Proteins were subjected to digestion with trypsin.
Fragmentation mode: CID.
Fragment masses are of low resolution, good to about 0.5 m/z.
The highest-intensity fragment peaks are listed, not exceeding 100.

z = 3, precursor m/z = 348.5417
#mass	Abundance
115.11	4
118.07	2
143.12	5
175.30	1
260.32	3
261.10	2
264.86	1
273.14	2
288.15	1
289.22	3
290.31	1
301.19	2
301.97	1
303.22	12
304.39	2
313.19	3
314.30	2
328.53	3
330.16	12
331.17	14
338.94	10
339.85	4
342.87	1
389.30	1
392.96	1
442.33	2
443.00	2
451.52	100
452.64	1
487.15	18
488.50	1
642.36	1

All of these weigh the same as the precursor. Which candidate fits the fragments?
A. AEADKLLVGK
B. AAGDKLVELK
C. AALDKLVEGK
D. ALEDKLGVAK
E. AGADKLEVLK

Candidate B. Match counts for b and y ions: 4 for A, 10 for B, 4 for C, 2 for D and 7 for E.

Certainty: secure, 99%
Assignments:
| m/z | ion |
|---|---|
| 451.52 | y8^2+ |
| 487.15 | y9^2+ |
| 143.12 | b2 |
| 115.11 | a2 |
| 260.32 | y2 |
| 328.53 | b7^2+ |